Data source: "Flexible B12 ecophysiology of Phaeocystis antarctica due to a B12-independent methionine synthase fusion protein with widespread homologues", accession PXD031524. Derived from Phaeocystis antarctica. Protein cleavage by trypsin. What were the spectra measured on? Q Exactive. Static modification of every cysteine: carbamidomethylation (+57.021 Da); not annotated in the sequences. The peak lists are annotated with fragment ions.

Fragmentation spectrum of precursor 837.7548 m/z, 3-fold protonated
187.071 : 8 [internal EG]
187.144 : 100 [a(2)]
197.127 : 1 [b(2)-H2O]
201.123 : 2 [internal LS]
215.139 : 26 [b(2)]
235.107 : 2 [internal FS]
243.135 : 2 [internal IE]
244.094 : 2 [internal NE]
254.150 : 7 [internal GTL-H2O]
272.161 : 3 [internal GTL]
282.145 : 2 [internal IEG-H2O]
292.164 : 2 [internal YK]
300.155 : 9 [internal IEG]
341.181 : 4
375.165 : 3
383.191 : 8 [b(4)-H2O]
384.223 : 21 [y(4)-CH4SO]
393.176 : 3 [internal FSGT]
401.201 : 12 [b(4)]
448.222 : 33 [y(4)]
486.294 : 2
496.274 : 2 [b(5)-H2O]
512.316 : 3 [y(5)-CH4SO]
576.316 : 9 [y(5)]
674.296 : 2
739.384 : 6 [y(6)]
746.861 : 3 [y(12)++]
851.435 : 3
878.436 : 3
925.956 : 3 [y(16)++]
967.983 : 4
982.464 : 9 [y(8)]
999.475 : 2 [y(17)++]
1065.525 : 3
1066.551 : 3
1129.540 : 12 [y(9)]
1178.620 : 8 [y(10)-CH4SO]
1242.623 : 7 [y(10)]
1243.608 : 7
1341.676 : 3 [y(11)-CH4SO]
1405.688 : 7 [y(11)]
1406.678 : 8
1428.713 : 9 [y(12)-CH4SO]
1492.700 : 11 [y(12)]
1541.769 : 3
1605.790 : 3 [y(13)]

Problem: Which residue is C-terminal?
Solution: Lysine, written K.

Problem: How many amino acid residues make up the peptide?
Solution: 22 residues long.

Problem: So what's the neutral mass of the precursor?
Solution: 2510.243 Da; that is (m/z − 1.00728) times 3.

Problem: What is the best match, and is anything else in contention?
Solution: TIEGIFSGTLSYLFNEYKPGM[+15.9949]K (prob. 0.98)

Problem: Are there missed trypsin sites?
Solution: There are none.

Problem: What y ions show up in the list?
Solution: y4, y5, y6, y8, y9, y10, y11, y12, y13, y16 and y17.